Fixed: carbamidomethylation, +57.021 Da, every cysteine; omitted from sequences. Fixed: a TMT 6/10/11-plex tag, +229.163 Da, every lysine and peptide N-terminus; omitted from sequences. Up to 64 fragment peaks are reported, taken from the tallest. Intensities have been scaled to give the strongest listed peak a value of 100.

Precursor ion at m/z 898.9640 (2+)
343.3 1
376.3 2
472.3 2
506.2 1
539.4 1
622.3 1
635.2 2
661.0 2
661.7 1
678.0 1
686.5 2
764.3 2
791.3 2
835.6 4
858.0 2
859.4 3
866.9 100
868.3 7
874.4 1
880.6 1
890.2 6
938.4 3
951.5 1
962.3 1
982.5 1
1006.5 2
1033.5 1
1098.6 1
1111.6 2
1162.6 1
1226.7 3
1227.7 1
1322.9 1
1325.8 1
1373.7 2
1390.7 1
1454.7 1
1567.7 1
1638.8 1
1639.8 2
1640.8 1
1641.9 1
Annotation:
  635.2 b3 +LYE
  764.3 b4 +E
  835.6 b5 +A
  1111.6 b7 +FE
  890.2 prec-H2O^2
Top candidate: LYEEAFEM[Oxidation]YK
Assignment confidence: strong
Modifications: oxidation on M8
Elemental formula: C78[13C]8H127N13[15N]2O24S
Theoretical neutral mass: 1795.9108 Da
Bonds covered: 4 of 9
Protein: Clathrin heavy chain (PAPYR_10260, A0ABQ8U846)
Residues the ladder does not order: L1-E3, F6-E7, M8-K10

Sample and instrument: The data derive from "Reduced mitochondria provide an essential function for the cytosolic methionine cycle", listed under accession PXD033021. Sample source (organism): Paratrimastix pyriformis. Peptides were generated by digestion with trypsin. Spectra were recorded on Orbitrap Fusion using CID fragmentation. MS2 resolution: low (0.5 m/z tolerance).